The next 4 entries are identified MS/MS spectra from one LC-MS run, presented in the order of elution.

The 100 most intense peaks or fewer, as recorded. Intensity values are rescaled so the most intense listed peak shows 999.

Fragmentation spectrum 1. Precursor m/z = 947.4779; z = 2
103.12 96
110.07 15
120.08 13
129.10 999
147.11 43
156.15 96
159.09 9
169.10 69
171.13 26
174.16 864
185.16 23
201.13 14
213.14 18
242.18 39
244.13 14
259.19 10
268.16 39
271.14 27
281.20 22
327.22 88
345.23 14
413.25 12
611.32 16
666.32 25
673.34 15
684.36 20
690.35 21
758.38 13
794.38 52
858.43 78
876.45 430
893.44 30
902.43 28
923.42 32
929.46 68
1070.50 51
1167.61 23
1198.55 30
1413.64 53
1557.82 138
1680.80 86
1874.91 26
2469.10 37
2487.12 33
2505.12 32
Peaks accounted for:
147.11  y1 +K
666.32  y6
794.38  y8 +GA
923.42  y9 +E
1070.50  y10 +F
1198.55  y11 +Q
1413.64  y13 +SQ
1680.80  y16 +PAV
129.10  y1-H2O
185.16  a2
120.08  immonium F
First choice: IVPAVSQQFEGAGNSNFK isolated at M+1
How sure: very likely
Monoisotopic mass: 1891.9428 Da | Matched intensity: 36% | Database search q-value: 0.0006

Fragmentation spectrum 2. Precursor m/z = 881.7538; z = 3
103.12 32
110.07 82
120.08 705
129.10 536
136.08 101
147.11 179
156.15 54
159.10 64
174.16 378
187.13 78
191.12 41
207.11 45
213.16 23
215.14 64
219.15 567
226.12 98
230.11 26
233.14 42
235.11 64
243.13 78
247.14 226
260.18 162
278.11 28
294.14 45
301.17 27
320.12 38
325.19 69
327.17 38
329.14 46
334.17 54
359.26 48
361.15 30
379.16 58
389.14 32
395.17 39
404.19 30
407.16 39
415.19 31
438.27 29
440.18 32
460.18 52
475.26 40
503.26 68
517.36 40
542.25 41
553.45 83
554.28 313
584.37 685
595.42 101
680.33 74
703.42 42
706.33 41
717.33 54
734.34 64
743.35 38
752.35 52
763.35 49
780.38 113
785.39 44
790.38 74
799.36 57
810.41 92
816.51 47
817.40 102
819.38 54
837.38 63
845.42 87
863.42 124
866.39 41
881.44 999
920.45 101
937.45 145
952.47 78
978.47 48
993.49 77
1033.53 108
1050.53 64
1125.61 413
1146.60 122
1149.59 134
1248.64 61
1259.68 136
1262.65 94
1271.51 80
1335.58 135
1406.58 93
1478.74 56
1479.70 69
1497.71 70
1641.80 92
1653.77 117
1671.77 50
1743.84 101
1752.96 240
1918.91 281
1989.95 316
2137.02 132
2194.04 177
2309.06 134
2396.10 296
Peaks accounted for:
147.11  y1 +K
359.26  y3 +VL
584.37  y5 +PQ
1125.61  y10
1262.65  y11 +H
1478.74  y13 +SE
1641.80  y14 +Y
1918.91  y16 +YN
1989.95  y17 +A
2137.02  y18 +F
2194.04  y19 +G
2309.06  y20 +N[+0.9840]
2396.10  y21 +S
799.36  y21 3+
247.14  b2 +VF
334.17  b3 +S
129.10  y1-H2O
706.33  b7-H2O
219.15  a2
207.11  FS-CO internal
213.16  VL internal
235.11  FS internal
278.11  YN internal
320.12  N[+0.9840]GF internal
438.27  PQVL internal
542.25  PELSD internal
110.07  immonium H
120.08  immonium F
136.08  immonium Y
First choice: VFSN[+0.9840]GFAYNYSEHPELSDPQVLK isolated at M+1
How sure: very likely
Monoisotopic mass: 2641.2336 Da | Matched intensity: 46%

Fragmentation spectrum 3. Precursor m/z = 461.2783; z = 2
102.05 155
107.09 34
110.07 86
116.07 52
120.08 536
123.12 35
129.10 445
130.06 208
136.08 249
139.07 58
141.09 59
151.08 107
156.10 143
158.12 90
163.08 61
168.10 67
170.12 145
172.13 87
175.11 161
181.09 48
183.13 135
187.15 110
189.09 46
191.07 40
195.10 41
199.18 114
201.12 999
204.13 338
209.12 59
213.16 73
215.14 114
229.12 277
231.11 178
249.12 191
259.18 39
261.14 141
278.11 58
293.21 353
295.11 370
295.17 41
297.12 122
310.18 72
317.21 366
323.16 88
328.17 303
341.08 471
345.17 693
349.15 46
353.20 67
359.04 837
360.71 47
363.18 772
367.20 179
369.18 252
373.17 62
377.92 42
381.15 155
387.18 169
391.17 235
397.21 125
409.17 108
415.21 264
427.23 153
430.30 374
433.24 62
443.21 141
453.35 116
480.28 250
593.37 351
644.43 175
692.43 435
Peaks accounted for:
310.18  y2 +YK
367.20  y3 +G
480.28  y4 +L
593.37  y5 +L
692.43  y6 +V
229.12  b2 +DL
129.10  y1-H2O
201.12  a2
136.08  immonium Y
First choice: DLVLLGYK isolated at M+1
How sure: very likely
Monoisotopic mass: 919.5379 Da | Matched intensity: 23% | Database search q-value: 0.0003

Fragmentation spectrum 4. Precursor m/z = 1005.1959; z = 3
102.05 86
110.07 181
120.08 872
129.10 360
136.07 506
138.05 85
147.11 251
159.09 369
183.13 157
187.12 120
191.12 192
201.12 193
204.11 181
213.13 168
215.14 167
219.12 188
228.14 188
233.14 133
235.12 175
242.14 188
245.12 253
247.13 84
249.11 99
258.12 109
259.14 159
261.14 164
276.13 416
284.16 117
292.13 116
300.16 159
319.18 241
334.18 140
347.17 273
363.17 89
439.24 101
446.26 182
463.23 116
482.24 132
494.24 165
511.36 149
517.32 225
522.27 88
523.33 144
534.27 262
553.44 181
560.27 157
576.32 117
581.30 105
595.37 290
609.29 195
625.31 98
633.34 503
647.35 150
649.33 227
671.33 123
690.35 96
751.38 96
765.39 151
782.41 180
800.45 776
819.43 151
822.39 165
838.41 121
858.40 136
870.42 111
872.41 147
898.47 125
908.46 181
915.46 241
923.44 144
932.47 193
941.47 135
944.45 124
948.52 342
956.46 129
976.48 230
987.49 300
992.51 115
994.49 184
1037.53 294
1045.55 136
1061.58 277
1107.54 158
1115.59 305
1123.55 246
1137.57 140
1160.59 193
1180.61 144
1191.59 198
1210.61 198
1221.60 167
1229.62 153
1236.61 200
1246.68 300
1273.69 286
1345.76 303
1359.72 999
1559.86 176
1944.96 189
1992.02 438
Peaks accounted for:
147.11  y1 +K
446.26  y4 +LEG
800.45  y8
915.46  y9 +D
1115.59  y11 +IS
1359.72  y13 +PF
1992.02  y19
276.13  b3 +AFG
347.17  b4 +A
609.29  b6 +YV
908.46  b8 +IW
1137.57  y21-NH3 2+
258.12  b3-H2O
191.12  a2
292.13  GAY internal
300.16  VEA internal
463.23  PHVE internal
633.34  PHVEAV internal
110.07  immonium H
120.08  immonium F
136.07  immonium Y
159.09  immonium W
First choice: AFGAYVIWIPHVEAVPFISDPSGILEGK isolated at M+1
How sure: very likely
Monoisotopic mass: 3011.5797 Da | Matched intensity: 36% | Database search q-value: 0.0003

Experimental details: Proteins were cut into peptides with trypsin.